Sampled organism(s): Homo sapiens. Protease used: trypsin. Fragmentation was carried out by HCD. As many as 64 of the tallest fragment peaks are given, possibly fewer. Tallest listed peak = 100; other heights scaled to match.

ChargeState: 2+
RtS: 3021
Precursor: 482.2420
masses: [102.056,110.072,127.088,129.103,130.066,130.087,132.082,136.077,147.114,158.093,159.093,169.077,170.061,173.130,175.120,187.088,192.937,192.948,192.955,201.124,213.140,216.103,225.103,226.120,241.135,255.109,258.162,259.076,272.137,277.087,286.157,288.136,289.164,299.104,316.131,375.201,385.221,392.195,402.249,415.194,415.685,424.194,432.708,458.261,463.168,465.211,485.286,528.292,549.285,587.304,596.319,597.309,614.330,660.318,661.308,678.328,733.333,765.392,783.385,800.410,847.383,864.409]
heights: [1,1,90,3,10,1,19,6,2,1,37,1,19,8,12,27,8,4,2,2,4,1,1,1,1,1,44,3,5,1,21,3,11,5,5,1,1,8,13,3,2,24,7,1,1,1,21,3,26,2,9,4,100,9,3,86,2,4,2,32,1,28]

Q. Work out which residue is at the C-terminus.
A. R, arginine.

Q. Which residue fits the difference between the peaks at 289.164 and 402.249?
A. The spacing comes out at 113.085. That corresponds to leucine or isoleucine (L/I), residue mass 113.084.

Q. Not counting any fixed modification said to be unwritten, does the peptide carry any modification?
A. Yes. Modification(s): oxidation on M4.

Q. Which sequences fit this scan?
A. VWEM(+15.99)LNR (confidence 99%)

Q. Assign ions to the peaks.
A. 614.33 y5-CH4SO, 678.33 y5, 258.16 a2, 159.09 imm(W), 800.41 y6-CH4SO, 864.41 y6, 549.29 y4, 424.19 y6-NH3++, 286.16 b2, 485.29 y4-CH4SO, 402.25 y3, 175.12 y1, 289.16 y2, 660.32 y5-H2O, 432.71 y6++, 316.13 internal WE, 272.14 y2-NH3, 259.08 internal EM(+15.99)-H2O, 661.31 y5-NH3, 288.14 internal WE-CO, 158.09 y1-NH3, 277.09 internal EM(+15.99), 463.17 internal WEM(+15.99), 102.06 imm(E), 385.22 y3-NH3, 847.38 y6-NH3

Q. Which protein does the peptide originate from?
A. Envoplakin (EVPL, Q92817), residues 1539 to 1545.

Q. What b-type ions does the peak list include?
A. b2.